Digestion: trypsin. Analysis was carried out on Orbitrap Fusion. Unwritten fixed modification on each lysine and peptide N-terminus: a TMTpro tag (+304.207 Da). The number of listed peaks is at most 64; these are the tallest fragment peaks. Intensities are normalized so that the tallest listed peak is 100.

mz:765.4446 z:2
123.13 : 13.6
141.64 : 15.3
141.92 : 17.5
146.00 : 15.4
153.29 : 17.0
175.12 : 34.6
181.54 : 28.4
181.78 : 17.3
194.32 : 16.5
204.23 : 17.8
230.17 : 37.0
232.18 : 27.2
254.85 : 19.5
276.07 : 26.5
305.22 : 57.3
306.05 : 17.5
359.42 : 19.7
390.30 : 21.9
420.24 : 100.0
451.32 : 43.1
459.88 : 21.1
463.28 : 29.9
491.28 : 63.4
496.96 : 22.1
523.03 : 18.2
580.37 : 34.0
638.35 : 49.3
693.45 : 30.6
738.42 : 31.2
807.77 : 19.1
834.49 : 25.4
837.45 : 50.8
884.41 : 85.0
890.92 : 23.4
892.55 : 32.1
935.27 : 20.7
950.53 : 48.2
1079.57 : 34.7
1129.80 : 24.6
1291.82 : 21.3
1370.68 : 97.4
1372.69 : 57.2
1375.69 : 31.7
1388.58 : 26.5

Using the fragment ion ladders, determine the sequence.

The 2+ precursor ion, m/z 765.4446, has neutral mass 1528.875 Da.

y series, read from the C-terminus, starting from water plus a proton (19.018):
y1 451.32: +432.30 = K(+304.21)
y2 580.37: +129.05 = E
y3 693.45: +113.08 = L/I
y5 892.55: +199.10 = a gap that may be A + Q (this step gives no order)
What is left from the last y ion to MH+: 637.33 = a gap that may be M(+15.99) + W, after taking off the terminal +304.21 (this step gives no order)

From a start of one proton (1.007), the b ions read from the N-terminal end:
b1 420.24: +419.23 = D with the terminal +304.21
b2 491.28: +71.04 = A
b3 638.35: +147.07 = F
b5 837.45: +199.10 = a gap that may be A + Q (this step gives no order)
b6 950.53: +113.08 = L/I
b7 1079.57: +129.04 = E
What is left from the last b ion to MH+ less water: 432.30 = K(+304.21)

The steps fix DAF{199.10}LEK, where a mass stands for residues that they leave open. Any L could be I.

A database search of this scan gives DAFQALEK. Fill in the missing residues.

The gap of 199.10 is QA, calculated 199.096.
Whole peptide: calculated 1528.875 Da, measured 1528.875.

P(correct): 0.99
Interpreted peaks: 451.32 -> y1 | 580.37 -> y2 | 693.45 -> y3 | 892.55 -> y5 | 420.24 -> b1 | 491.28 -> b2 | 638.35 -> b3 | 837.45 -> b5 | 950.53 -> b6 | 1079.57 -> b7 | 463.28 -> a2 | 305.22 -> tag ion